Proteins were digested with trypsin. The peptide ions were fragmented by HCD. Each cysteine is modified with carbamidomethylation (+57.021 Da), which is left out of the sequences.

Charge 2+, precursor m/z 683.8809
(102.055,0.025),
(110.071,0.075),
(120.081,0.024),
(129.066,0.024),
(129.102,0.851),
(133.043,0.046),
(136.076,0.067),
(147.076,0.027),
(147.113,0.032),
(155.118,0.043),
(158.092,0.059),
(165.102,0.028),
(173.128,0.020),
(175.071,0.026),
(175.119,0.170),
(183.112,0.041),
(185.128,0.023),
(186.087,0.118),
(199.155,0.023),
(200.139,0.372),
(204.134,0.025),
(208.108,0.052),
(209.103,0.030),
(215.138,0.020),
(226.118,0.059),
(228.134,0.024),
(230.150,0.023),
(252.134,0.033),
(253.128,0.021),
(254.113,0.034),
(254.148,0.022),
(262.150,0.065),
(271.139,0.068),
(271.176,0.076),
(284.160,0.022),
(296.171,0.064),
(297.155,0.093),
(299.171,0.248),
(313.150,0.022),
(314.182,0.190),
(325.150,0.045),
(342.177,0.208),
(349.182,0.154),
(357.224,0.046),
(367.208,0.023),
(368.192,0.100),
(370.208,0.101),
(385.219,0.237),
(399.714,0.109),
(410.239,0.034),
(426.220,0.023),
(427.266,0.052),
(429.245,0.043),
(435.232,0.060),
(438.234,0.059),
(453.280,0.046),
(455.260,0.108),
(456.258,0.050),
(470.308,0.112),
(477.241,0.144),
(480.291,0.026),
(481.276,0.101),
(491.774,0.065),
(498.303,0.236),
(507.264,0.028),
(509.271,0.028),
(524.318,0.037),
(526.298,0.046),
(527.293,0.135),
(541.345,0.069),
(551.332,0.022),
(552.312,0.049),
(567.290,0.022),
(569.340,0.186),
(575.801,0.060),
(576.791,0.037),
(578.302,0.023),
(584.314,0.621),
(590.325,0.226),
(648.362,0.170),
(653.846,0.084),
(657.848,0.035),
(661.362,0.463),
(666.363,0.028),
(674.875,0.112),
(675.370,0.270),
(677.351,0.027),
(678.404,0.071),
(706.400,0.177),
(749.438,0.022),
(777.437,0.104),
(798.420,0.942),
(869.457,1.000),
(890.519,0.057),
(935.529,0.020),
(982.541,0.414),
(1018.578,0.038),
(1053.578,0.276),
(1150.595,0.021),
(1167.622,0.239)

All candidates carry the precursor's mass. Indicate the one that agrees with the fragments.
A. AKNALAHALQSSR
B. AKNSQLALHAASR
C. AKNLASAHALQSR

Answer: A, AKNALAHALQSSR. Count the b and y ions that match: 26 for A, 9 for B and 13 for C.

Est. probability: 0.99
Matched peaks: 110.071 -> immonium H, 147.076 -> internal SS-28, 158.092 -> y1-17, 175.071 -> internal SS, 175.119 -> y1, 183.112 -> b2-17, 185.128 -> internal AL, 186.087 -> internal NA, 200.139 -> b2, 209.103 -> internal AH, 262.150 -> y2, 296.171 -> b3-18, 297.155 -> b3-17, 299.171 -> internal NAL, 314.182 -> b3, 349.182 -> y3, 357.224 -> a4, 367.208 -> b4-18, 368.192 -> b4-17, 370.208 -> internal NALA, 385.219 -> b4, 399.714 -> y7^2+, 427.266 -> internal KNAL, 435.232 -> y8^2+, 470.308 -> a5, 477.241 -> y4, 480.291 -> b5-18, 481.276 -> b5-17, 491.774 -> y9^2+, 498.303 -> b5, 527.293 -> y10^2+, 541.345 -> a6, 551.332 -> b6-18, 552.312 -> b6-17, 569.340 -> b6, 575.801 -> y11-17^2+, 584.314 -> y11^2+, 590.325 -> y5, 648.362 -> y12^2+, 661.362 -> y6, 674.875 -> precursor-18^2+, 675.370 -> precursor-17^2+, 678.404 -> a7, 706.400 -> b7, 749.438 -> a8, 777.437 -> b8, 798.420 -> y7, 869.457 -> y8, 890.519 -> b9, 982.541 -> y9, 1018.578 -> b10, 1053.578 -> y10, 1150.595 -> y11-17, 1167.622 -> y11